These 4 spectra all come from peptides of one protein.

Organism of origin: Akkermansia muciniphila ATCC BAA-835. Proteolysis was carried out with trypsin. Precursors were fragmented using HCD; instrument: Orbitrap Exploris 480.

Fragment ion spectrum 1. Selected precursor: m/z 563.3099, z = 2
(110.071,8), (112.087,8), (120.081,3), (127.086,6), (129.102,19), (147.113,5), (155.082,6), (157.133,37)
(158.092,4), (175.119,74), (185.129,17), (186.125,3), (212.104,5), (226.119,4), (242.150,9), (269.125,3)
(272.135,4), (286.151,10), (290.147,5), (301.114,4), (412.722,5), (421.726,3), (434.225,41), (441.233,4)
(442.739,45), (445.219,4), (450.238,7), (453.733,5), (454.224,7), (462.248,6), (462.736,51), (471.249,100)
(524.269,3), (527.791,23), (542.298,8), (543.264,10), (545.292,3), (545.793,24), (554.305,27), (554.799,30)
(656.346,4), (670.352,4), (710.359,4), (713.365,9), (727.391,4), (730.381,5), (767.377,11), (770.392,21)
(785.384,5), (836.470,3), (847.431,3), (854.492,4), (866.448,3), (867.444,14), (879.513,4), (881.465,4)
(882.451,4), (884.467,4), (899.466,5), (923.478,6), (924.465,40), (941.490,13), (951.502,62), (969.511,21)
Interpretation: ALGPGGLNRDR
Match confidence: 0.99
Fragment ions:
(110.071,8) ?, (112.087,8) immonium R-17, (120.081,3) ?, (127.086,6) int. GP-28, (129.102,19) ?, (147.113,5) ?, (155.082,6) int. GP, (157.133,37) a2
(158.092,4) y1-17, (175.119,74) y1, (185.129,17) b2, (186.125,3) ?, (212.104,5) int. GPG, (226.119,4) ?, (242.150,9) b3, (269.125,3) int. GPGG
(272.135,4) y2-18, (286.151,10) ?, (290.147,5) y2, (301.114,4) ?, (412.722,5) ?, (421.726,3) ?, (434.225,41) y8-17^2, (441.233,4) ?
(442.739,45) y8^2, (445.219,4) ?, (450.238,7) ?, (453.733,5) ?, (454.224,7) ?, (462.248,6) y9-18^2, (462.736,51) y9-17^2, (471.249,100) y9^2
(524.269,3) ?, (527.791,23) y10^2, (542.298,8) ?, (543.264,10) y4-17, (545.292,3) ?, (545.793,24) ?, (554.305,27) precursor-18^2, (554.799,30) precursor-17^2
(656.346,4) y5-17, (670.352,4) ?, (710.359,4) ?, (713.365,9) y6-17, (727.391,4) ?, (730.381,5) ?, (767.377,11) ?, (770.392,21) y7-17
(785.384,5) ?, (836.470,3) b9, (847.431,3) ?, (854.492,4) ?, (866.448,3) ?, (867.444,14) y8-17, (879.513,4) ?, (881.465,4) ?
(882.451,4) ?, (884.467,4) y8, (899.466,5) ?, (923.478,6) y9-18, (924.465,40) y9-17, (941.490,13) y9, (951.502,62) b10, (969.511,21) ?

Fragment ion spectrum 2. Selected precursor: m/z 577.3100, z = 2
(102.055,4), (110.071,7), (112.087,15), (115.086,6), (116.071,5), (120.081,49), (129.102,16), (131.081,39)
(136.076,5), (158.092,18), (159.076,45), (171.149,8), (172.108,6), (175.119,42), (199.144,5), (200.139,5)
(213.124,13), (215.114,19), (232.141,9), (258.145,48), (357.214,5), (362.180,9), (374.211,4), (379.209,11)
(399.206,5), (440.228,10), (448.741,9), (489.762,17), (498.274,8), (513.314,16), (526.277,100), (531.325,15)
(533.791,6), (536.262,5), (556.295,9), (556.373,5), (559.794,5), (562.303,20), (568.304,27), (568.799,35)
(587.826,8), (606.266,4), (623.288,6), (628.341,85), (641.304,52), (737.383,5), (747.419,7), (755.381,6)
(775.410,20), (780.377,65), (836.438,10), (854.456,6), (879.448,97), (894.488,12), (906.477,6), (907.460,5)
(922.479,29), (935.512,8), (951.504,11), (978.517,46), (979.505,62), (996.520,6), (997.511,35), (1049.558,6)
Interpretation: SAVVRDFFGR
Match confidence: 0.99
Fragment ions:
(102.055,4) ?, (110.071,7) ?, (112.087,15) immonium R-17, (115.086,6) ?, (116.071,5) ?, (120.081,49) immonium F, (129.102,16) ?, (131.081,39) a2
(136.076,5) ?, (158.092,18) y1-17, (159.076,45) b2, (171.149,8) int. VV-28, (172.108,6) ?, (175.119,42) y1, (199.144,5) int. VV, (200.139,5) ?
(213.124,13) ?, (215.114,19) y2-17, (232.141,9) y2, (258.145,48) b3, (357.214,5) b4, (362.180,9) y3-17, (374.211,4) ?, (379.209,11) y3
(399.206,5) y6^2, (440.228,10) y7-17^2, (448.741,9) y7^2, (489.762,17) y8-17^2, (498.274,8) y8^2, (513.314,16) b5, (526.277,100) y4, (531.325,15) ?
(533.791,6) y9^2, (536.262,5) ?, (556.295,9) ?, (556.373,5) ?, (559.794,5) ?, (562.303,20) ?, (568.304,27) precursor-18^2, (568.799,35) precursor-17^2
(587.826,8) ?, (606.266,4) ?, (623.288,6) y5-18, (628.341,85) b6, (641.304,52) y5, (737.383,5) ?, (747.419,7) a7, (755.381,6) ?
(775.410,20) b7, (780.377,65) y6-17, (836.438,10) ?, (854.456,6) ?, (879.448,97) y7-17, (894.488,12) a8, (906.477,6) ?, (907.460,5) ?
(922.479,29) b8, (935.512,8) ?, (951.504,11) a9, (978.517,46) y8-17, (979.505,62) b9, (996.520,6) ?, (997.511,35) ?, (1049.558,6) y9-17

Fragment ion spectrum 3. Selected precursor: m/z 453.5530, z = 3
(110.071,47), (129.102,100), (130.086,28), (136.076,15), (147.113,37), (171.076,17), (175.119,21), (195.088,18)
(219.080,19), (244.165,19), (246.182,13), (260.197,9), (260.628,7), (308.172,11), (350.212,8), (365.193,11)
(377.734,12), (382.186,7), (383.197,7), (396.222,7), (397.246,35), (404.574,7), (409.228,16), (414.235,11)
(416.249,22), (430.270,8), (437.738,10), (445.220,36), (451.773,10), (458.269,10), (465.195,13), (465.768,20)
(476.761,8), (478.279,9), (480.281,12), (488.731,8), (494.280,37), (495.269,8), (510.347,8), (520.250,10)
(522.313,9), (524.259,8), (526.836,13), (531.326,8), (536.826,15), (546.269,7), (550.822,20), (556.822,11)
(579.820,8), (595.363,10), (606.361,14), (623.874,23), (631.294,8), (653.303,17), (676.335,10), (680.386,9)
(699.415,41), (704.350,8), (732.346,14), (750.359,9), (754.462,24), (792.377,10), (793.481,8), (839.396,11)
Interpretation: PADVHYMDVSPK
Match confidence: 0.99
Fragment ions:
(110.071,47) immonium H, (129.102,100) y1-18, (130.086,28) y1-17, (136.076,15) immonium Y, (147.113,37) y1, (171.076,17) ?, (175.119,21) ?, (195.088,18) ?
(219.080,19) ?, (244.165,19) y2, (246.182,13) ?, (260.197,9) ?, (260.628,7) b5^2, (308.172,11) ?, (350.212,8) ?, (365.193,11) ?
(377.734,12) ?, (382.186,7) ?, (383.197,7) b4, (396.222,7) ?, (397.246,35) ?, (404.574,7) ?, (409.228,16) ?, (414.235,11) ?
(416.249,22) ?, (430.270,8) y4, (437.738,10) ?, (445.220,36) ?, (451.773,10) ?, (458.269,10) ?, (465.195,13) b8^2, (465.768,20) ?
(476.761,8) ?, (478.279,9) ?, (480.281,12) ?, (488.731,8) y8^2, (494.280,37) ?, (495.269,8) ?, (510.347,8) ?, (520.250,10) b5
(522.313,9) ?, (524.259,8) ?, (526.836,13) ?, (531.326,8) ?, (536.826,15) ?, (546.269,7) ?, (550.822,20) ?, (556.822,11) ?
(579.820,8) ?, (595.363,10) ?, (606.361,14) ?, (623.874,23) ?, (631.294,8) y11^2, (653.303,17) ?, (676.335,10) y6, (680.386,9) ?
(699.415,41) ?, (704.350,8) ?, (732.346,14) ?, (750.359,9) ?, (754.462,24) ?, (792.377,10) ?, (793.481,8) ?, (839.396,11) y7

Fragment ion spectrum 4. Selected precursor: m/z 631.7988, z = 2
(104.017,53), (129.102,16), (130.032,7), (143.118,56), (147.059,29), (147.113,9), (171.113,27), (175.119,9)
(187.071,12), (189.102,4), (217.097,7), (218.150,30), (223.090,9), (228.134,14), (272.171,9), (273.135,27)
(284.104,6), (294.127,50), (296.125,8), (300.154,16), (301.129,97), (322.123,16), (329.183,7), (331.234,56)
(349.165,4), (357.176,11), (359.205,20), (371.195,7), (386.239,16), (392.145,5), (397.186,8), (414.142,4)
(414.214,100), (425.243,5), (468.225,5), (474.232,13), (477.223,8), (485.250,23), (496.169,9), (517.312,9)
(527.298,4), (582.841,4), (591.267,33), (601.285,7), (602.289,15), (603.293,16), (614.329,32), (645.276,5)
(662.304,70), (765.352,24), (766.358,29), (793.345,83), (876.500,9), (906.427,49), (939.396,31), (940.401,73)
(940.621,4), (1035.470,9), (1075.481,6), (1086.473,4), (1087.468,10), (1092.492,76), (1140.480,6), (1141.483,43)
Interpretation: AVGELMANQC[Propionamide]R
Match confidence: 0.90
Fragment ions:
(104.017,53) ?, (129.102,16) ?, (130.032,7) ?, (143.118,56) a2, (147.059,29) ?, (147.113,9) ?, (171.113,27) b2, (175.119,9) y1
(187.071,12) ?, (189.102,4) ?, (217.097,7) ?, (218.150,30) ?, (223.090,9) ?, (228.134,14) b3, (272.171,9) ?, (273.135,27) ?
(284.104,6) ?, (294.127,50) ?, (296.125,8) ?, (300.154,16) int. GEL, (301.129,97) ?, (322.123,16) ?, (329.183,7) a4, (331.234,56) ?
(349.165,4) y2, (357.176,11) b4, (359.205,20) ?, (371.195,7) ?, (386.239,16) ?, (392.145,5) ?, (397.186,8) ?, (414.142,4) ?
(414.214,100) ?, (425.243,5) ?, (468.225,5) ?, (474.232,13) ?, (477.223,8) y3, (485.250,23) ?, (496.169,9) ?, (517.312,9) ?
(527.298,4) ?, (582.841,4) ?, (591.267,33) y4, (601.285,7) ?, (602.289,15) ?, (603.293,16) ?, (614.329,32) ?, (645.276,5) y5-17
(662.304,70) y5, (765.352,24) ?, (766.358,29) ?, (793.345,83) y6, (876.500,9) ?, (906.427,49) y7, (939.396,31) ?, (940.401,73) ?
(940.621,4) ?, (1035.470,9) y8, (1075.481,6) ?, (1086.473,4) ?, (1087.468,10) ?, (1092.492,76) y9, (1140.480,6) ?, (1141.483,43) ?

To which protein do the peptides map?
DNA-directed RNA polymerase subunit beta (rpoB, B2UQY2).

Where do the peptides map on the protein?
AVGELMANQCR (387-397), SAVVRDFFGR (433-442), ALGPGGLNRDR (466-476), PADVHYMDVSPK (581-592).

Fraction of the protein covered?
44 of 1312 residues (3%).